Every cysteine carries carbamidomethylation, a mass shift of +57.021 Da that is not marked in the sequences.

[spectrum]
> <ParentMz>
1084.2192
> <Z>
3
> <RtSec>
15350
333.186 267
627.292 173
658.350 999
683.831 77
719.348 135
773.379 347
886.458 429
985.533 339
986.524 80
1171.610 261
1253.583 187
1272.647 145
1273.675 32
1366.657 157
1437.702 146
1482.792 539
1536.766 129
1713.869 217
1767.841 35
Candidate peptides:
- YPEHGILGEEAGIAVGSSPLTWVLDPIDGTR via the M+1 peak (prob. 0.90)
Cleavages seen: 12 of 30; Residues the ladder does not order: Y1-G12, G16-S18, P19-L20, P26-D28, G29-R31
Marked peaks: {"333.186": "y3", "627.292": "b12^2", "658.350": "y6", "683.831": "b13^2", "719.348": "b14^2", "773.379": "y7", "886.458": "y8", "985.533": "y9", "1171.610": "y10", "1253.583": "b12", "1272.647": "y11", "1366.657": "b13", "1437.702": "b14", "1482.792": "y13", "1536.766": "b15", "1713.869": "y16", "1767.841": "b18"}

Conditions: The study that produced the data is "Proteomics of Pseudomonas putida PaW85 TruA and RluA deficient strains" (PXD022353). Species sampled: Pseudomonas putida KT2440. Sample details: strain: PaW85 (KT2440 isogenic); material: whole cells; genotype: rluA deletion; medium: M9 glucose + casamino acids; time: mid-log phase. Protein digestion was performed with trypsin. Instrument: LTQ Orbitrap XL.